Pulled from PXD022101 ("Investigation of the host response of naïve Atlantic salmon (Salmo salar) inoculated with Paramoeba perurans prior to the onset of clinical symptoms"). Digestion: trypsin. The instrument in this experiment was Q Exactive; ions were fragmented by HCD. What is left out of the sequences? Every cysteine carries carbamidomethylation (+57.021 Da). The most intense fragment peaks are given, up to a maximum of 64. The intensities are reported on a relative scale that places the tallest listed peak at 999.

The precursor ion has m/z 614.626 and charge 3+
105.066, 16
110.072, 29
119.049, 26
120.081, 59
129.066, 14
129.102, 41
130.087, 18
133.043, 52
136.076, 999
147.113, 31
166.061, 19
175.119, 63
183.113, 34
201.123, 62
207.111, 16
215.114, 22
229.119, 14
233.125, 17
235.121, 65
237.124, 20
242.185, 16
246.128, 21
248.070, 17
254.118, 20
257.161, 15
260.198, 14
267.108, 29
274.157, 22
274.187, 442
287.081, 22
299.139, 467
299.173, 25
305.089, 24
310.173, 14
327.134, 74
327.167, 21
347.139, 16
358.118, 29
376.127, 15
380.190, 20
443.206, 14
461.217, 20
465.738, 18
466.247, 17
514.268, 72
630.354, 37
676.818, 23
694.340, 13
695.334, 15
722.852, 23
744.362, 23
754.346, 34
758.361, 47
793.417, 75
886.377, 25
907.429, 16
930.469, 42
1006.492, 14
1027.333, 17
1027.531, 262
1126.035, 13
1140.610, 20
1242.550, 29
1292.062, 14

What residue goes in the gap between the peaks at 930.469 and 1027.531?
The observed gap, 97.062, agrees with the residue mass of proline (P), 97.053.

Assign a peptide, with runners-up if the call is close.
* YYAGSCLPHYIQDVR, almost certain

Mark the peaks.
* 110.072 = imm H
* 129.066 = int(AG)
* 133.043 = imm C(cam)
* 136.076 = imm Y
* 175.119 = y1
* 248.070 = int(SC)
* 257.161 = y2-NH3
* 274.187 = y2
* 287.081 = int(GSC-H2O)
* 299.139 = a2
* 305.089 = int(GSC)
* 327.134 = b2
* 376.127 = int(AGSC)
* 465.738 = y7++
* 514.268 = y8++
* 630.354 = y5
* 694.340 = y11++
* 722.852 = y12++
* 754.346 = int(PHYIQD)
* 758.361 = y13++
* 793.417 = y6
* 930.469 = y7
* 1027.531 = y8
* 1140.610 = y9

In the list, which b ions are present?
b2.

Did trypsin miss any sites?
The peptide contains none.

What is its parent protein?
Complement component C8 beta chain (c8b, A0A1S3R506), residues 846 to 860.

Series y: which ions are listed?
y1, y2, y5, y6, y7, y8, y9, y11, y12 and y13.